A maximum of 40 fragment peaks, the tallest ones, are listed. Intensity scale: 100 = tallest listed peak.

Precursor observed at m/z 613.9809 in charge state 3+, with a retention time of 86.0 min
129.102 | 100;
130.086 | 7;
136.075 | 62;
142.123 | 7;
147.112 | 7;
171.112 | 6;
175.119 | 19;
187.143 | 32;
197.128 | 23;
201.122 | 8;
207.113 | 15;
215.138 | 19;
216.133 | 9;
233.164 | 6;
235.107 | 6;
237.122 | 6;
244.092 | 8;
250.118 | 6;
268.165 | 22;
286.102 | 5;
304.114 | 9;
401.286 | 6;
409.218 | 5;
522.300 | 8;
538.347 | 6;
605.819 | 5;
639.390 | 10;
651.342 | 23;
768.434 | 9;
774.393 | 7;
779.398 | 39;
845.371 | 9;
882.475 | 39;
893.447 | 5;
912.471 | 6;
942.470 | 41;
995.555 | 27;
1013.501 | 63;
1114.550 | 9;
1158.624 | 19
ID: SKSDTYYINETHLLR, near certain, 99%
PTMs: none; Formula: C81H126N22O27; Precursor error: +2.5 ppm; Explained intensity: 32%; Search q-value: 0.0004; Protein match: Phenylalanine--tRNA ligase, mitochondrial (MSF1, P08425); Protein positions: 108-122; Stretches of unproven order: S1-K2, S3-Y6
Ions assigned: 136.075 = imm Y; 882.475 = y7; 995.555 = y8; 175.119 = y1; 1158.624 = y9; 639.390 = y5; 845.371 = b7; 216.133 = b2; 304.114 = SDT internal; 768.434 = y6; 538.347 = y4; 401.286 = y3; 286.102 = SDT-H2O internal

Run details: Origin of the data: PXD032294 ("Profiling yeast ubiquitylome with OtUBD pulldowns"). This one is from Saccharomyces cerevisiae. Yeast grown in YPD to mid-log phase and lysed by cryogrinding with NEM. Lysate was native or urea-denatured, then pulled down with OtUBD or control resin and eluted with glycine pH 2.5. Proteins were MMTS-alkylated, trypsin-digested and analysed by LC-MS/MS on a Q Exactive. Digestion of the proteins employed trypsin. Data were collected on Q Exactive.